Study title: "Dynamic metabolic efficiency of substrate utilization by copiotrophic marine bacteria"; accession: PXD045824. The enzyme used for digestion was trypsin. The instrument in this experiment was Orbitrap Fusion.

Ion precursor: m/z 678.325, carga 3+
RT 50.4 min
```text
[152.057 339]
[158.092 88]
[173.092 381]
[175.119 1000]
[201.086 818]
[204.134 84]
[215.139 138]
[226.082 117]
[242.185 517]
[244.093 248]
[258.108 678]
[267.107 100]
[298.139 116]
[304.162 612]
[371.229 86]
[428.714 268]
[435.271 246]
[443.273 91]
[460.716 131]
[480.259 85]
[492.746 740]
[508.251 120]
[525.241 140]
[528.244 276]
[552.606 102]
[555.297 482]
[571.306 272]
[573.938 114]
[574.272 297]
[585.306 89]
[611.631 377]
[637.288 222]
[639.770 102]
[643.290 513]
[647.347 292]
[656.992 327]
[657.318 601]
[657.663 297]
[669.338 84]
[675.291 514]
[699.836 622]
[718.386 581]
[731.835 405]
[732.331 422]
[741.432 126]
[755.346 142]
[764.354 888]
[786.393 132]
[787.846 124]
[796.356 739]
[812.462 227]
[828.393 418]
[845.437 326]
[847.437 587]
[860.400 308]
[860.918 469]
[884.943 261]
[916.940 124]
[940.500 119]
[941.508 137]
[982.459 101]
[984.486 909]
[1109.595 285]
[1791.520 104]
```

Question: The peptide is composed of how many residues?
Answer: It has 17 residues.

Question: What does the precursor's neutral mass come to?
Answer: Result 2031.953 Da; calc: (m/z − 1.00728) × 3.

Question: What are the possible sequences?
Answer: AELKEIANDESRPM[+15.9949]EER
Match probability: 0.99

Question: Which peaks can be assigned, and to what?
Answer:
158.09 → y1-NH3+
173.09 → a2+
175.12 → y1+
201.09 → b2+
304.16 → y2+
371.23 → int. ELK
428.71 → y7-CH4SO++
460.72 → y7++
492.75 → b9++
525.24 → y8++
571.31 → b5+
573.94 → y14+++
611.63 → y15+++
639.77 → y10++
643.29 → y11-CH4SO++
656.99 → precursor-CH4SO+++
675.29 → y11++
699.84 → y12-CH4SO++
731.84 → y12++
732.33 → y12++ isotope
764.35 → y13-CH4SO++
787.85 → y13-NH3++
796.36 → y13++
860.40 → y14++
884.94 → y15-CH4SO++
916.94 → y15++
984.49 → b9+